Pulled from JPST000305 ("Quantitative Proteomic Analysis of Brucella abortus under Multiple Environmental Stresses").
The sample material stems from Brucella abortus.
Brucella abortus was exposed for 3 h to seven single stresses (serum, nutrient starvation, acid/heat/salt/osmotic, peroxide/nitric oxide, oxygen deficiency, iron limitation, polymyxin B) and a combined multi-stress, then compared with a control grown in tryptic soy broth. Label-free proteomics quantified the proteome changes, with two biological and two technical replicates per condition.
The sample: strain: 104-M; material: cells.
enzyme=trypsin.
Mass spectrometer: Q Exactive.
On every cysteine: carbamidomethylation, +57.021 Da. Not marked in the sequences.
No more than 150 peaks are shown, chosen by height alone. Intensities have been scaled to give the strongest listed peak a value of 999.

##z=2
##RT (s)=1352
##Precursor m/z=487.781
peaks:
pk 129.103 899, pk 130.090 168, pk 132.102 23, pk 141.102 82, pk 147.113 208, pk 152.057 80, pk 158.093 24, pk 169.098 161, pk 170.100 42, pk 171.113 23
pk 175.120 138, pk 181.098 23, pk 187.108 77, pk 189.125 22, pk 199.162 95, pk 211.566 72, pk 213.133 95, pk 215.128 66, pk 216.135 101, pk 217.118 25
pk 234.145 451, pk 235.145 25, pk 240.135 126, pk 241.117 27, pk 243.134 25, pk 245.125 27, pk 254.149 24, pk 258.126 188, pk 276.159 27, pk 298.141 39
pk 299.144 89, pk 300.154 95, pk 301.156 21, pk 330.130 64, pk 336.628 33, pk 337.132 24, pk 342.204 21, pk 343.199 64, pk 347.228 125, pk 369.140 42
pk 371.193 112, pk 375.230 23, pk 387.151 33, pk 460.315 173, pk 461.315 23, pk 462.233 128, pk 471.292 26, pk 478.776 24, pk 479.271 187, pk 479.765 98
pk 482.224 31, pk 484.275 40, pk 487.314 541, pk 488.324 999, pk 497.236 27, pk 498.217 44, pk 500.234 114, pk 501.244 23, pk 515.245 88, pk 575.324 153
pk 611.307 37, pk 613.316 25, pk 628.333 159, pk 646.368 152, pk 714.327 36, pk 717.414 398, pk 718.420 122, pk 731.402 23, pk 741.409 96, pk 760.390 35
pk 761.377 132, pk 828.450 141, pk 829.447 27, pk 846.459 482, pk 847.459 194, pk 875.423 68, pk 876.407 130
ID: KEAADLLSK
Certainty: 99%
Bond coverage: 7 of 8
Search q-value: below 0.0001
Protein: aldehyde dehydrogenase (NAD(+)) (BruAb2_0325, Q579C7)
Organism: Brucella abortus
Observed mass: 973.547 Da
Annotated peaks: y(1)-H2O = 129.10; y(8) = 846.46; y(2) = 234.15; y(7) = 717.41; y(1) = 147.11; y(8) 13C = 847.46; b(5) 2+ = 258.13; precursor-NH3 2+ = 479.27; y(4) = 460.32; b(6) = 628.33; y(6) = 646.37; b(8) = 828.45; b(2)-H2O = 240.14; y(3) = 347.23; y(7) 13C = 718.42; AADL internal = 371.19; y(2)-H2O = 216.14; b(7) = 741.41; ADL internal = 300.15; b(5) = 515.25; b(5)-NH3 = 498.22; b(6)-NH3 = 611.31; EAAD internal = 387.15; b(8) 13C = 829.45; b(2)-NH3 = 241.12; b(5)-H2O = 497.24; y(2)-NH3 = 217.12; precursor-H2O 2+ = 478.78; y(4) 13C = 461.32; DLL internal = 342.20; ADL internal 13C = 301.16